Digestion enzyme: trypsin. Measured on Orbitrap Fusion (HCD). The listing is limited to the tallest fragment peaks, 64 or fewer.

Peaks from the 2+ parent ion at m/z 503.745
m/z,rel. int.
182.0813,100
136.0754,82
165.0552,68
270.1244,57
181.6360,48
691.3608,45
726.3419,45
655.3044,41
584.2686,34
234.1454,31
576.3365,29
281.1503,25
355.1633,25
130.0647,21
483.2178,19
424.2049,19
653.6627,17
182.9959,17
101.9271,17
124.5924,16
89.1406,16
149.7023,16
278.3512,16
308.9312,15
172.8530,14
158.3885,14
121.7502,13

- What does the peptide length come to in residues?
  It contains 9 residues.

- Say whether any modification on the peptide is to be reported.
  None to report.

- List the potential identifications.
  TPEQQAAVY (very high)

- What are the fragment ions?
  136.0754 [imm. Y], 182.0813 [y1], 281.1503 [y2], 355.1633 [PEQ internal], 483.2178 [PEQQ internal], 584.2686 [b5], 655.3044 [b6], 726.3419 [b7]

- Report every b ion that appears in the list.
  b5, b6 and b7.

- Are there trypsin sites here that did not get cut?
  Zero.

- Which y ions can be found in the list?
  y1 and y2.

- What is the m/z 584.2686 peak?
  m/z 584.2686 is identified as b5, representing the first 5 residues (TPEQQ), charge 1+.